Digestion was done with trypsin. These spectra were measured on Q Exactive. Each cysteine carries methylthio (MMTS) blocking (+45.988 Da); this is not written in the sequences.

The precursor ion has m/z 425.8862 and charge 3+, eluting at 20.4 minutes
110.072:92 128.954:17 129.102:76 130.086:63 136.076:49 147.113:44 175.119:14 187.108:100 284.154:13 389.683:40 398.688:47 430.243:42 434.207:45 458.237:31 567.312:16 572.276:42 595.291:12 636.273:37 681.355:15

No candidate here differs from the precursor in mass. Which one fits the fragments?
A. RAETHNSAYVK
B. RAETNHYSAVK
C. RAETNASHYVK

Answer A: RAETHNSAYVK. In terms of matched b and y ions, the counts are 7 for A, 4 for B and 4 for C.

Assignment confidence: firm, 99%
Ions assigned:
ion	m/z
H immonium	110.072
y1-H2O	129.102
y1-NH3	130.086
Y immonium	136.076
b7++	398.688
b8++	434.207
y1	147.113
a4	430.243
b7-H2O++	389.683
b4	458.237
y5	567.312
y6	681.355
b5	595.291